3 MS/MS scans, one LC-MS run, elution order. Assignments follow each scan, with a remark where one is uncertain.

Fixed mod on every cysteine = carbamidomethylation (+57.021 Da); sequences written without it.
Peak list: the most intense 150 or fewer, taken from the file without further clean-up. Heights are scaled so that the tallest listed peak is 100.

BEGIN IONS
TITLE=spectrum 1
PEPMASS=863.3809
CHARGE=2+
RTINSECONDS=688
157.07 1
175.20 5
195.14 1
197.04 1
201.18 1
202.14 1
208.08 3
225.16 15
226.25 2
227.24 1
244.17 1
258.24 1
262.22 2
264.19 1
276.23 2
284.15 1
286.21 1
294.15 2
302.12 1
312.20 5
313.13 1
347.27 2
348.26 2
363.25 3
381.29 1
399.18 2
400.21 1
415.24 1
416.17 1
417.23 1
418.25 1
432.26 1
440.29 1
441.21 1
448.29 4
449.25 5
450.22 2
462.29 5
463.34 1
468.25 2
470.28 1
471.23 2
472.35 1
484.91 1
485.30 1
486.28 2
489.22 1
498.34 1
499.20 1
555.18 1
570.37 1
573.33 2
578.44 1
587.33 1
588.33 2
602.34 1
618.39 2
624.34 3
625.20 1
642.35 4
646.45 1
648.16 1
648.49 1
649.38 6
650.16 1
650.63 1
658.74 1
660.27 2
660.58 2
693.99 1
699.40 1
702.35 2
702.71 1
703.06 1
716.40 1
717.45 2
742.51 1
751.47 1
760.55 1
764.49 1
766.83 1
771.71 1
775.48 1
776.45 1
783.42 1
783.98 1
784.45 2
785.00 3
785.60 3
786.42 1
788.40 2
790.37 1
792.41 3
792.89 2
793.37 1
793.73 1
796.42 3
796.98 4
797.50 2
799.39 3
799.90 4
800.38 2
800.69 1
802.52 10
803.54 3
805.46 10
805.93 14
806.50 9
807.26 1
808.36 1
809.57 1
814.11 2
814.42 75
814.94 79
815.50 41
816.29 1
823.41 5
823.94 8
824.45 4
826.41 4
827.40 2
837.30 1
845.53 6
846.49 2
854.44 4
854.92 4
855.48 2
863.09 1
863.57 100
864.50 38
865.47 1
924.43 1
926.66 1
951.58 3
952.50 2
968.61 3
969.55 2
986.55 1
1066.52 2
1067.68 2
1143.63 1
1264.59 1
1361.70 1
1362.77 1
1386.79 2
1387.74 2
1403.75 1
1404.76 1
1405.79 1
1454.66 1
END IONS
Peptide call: SHSSSSSPS[Phospho]PSRVTSR (confidence 0.90); else SHSSSSSPSPS[Phospho]RVTSR (confidence 0.05)
Fragment assignments, assuming the first: 175.20 y1 | 262.22 y2 | 363.25 y3 | 462.29 y4 | 618.39 y5 | 802.52 y7 | 1066.52 y9 | 225.16 b2 | 312.20 b3 | 399.18 b4 | 486.28 b5 | 784.45 y7-18 | 951.58 y8-18 | 968.61 y9-98 | 1403.75 y14-98 | 468.25 b5-18 | 642.35 b7-18 | 826.41 b9-98 | 814.42 prec-98^2+ | 854.44 prec-18^2+ | 463.34 y4 M+1 | 803.54 y7 M+1 | 827.40 b9-98 M+1 | 1067.68 y9 M+1 | 1404.76 y14-98 M+1

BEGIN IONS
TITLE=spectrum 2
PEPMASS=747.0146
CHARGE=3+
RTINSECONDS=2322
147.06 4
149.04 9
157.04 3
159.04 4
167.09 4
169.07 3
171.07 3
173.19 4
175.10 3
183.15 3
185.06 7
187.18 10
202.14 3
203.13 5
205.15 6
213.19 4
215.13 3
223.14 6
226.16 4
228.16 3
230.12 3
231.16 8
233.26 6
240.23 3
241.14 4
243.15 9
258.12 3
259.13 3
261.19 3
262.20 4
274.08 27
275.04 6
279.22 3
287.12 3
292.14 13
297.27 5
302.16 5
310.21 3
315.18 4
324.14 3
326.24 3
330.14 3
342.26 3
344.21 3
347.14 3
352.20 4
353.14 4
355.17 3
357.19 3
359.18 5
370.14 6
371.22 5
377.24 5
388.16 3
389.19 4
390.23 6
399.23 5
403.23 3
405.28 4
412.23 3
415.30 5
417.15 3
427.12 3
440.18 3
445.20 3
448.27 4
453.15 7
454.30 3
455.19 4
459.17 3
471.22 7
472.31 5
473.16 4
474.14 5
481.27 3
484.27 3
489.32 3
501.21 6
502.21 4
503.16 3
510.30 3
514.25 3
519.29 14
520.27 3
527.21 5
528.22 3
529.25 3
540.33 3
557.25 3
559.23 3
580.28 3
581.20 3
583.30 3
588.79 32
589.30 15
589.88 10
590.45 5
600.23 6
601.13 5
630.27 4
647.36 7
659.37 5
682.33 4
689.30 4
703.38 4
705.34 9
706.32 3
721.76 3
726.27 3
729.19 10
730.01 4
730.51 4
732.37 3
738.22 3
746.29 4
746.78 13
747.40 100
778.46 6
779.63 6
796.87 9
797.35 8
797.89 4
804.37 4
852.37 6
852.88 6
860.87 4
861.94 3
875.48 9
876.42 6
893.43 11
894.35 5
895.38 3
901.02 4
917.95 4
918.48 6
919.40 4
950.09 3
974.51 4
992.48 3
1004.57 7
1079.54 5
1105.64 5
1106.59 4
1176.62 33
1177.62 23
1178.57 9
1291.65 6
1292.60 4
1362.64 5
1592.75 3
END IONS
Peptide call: GSFLNQTEADPSVDMKEQSR (confidence 0.99)
Fragment assignments: 175.10 y1 | 262.20 y2 | 390.23 y3 | 778.46 y6 | 893.43 y7 | 992.48 y8 | 1079.54 y9 | 1176.62 y10 | 588.79 y10^2+ | 1291.65 y11 | 1362.64 y12 | 917.95 y16^2+ | 292.14 b3 | 405.28 b4 | 875.48 y7-18 | 274.08 b3-18 | 519.29 y4 or b5 | 796.87 y14^2+ or b15^2+ | 894.35 y7 M+1 | 1177.62 y10 M+1 | 1292.60 y11 M+1

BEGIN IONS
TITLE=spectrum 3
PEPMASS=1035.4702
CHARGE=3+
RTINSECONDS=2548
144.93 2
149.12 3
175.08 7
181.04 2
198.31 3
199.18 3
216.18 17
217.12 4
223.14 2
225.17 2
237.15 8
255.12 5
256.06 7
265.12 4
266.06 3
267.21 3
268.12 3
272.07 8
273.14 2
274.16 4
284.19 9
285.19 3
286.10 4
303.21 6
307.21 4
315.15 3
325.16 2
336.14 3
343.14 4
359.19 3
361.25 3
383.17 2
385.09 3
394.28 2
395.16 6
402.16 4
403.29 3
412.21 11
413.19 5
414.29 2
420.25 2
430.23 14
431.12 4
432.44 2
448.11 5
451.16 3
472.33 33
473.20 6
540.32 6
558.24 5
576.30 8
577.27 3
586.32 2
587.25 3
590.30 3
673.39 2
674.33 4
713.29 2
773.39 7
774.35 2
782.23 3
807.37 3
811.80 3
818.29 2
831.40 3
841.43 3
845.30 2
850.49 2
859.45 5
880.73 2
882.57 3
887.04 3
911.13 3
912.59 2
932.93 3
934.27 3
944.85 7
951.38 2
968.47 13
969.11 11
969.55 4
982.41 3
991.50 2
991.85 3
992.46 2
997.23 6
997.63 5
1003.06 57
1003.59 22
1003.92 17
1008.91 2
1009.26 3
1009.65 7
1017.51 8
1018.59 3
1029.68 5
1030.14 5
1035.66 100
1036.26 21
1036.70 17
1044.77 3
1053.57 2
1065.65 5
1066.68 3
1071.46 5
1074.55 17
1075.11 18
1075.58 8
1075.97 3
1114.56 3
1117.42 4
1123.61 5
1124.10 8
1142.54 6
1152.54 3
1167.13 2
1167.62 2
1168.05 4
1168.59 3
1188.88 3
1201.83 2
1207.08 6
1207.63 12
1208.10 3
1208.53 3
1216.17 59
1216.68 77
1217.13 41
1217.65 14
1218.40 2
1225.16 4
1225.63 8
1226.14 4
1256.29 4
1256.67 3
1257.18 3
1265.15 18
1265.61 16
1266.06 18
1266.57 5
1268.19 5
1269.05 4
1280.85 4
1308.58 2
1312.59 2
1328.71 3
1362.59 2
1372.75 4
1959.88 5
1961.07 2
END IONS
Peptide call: GSESSKPWPDATTYGAGSASRAS[Phospho]VSDLSPR (confidence 0.60); else GSESSKPWPDATTYGAGSAS[Phospho]RASVSDLSPR (confidence 0.15); else GSESSKPWPDATTYGAGS[Phospho]ASRASVSDLSPR (confidence 0.10); else GSESSKPWPDATT[Phospho]YGAGSASRASVSDLSPR (confidence 0.05)
Fragment assignments, assuming the first: 175.08 y1 | 272.07 y2 | 359.19 y3 | 472.33 y4 | 237.15 y4^2+ | 587.25 y5 | 674.33 y6 | 773.39 y7 | 1017.51 y20^2+ | 1075.11 y21^2+ | 1123.61 y22^2+ | 1216.68 y23^2+ | 1265.15 y24^2+ | 1372.75 y26^2+ | 144.93 b2 | 274.16 b3 | 361.25 b4 | 448.11 b5 | 576.30 b6 | 673.39 b7 | 859.45 b8 | 1071.46 b10 | 1142.54 b11 | 1216.17 b24^2+ | 968.47 y20-98^2+ | 256.06 b3-18 | 343.14 b4-18 | 558.24 b6-18 | 841.43 b8-18 | 1225.63 b12-18 | 1117.42 b23-98^2+ | 1207.08 b24-18^2+ | 1268.19 b26-98^2+ | 430.23 b8^2+ or b5-18 | 1003.06 prec-98^3+ | 473.20 y4 M+1 | 577.27 b6 M+1 | 774.35 y7 M+1

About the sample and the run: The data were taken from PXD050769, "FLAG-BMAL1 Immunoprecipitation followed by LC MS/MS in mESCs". Organism of origin: Mus musculus. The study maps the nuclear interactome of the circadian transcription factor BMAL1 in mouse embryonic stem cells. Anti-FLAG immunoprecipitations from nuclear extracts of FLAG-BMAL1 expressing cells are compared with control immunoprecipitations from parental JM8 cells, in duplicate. Nuclear extracts; anti-FLAG IP on Protein G magnetic beads; on-bead reduction, alkylation, trypsin digestion; C18 desalting. nanoLC (50 cm C18, 60 min gradient) on Orbitrap Fusion Lumos, positive DDA, HCD with ion-trap MS2. Recorded for this sample: strain: embryonic stem cells; material: nuclear extract; genotype: FLAG-BMAL1 expressing; treatment: anti-FLAG immunoprecipitation; extract: anti-FLAG pull-down, on-bead tryptic digest. The protease here was trypsin. Fragmentation was carried out by HCD. Low-resolution MS/MS; allow 0.5 m/z on fragment masses.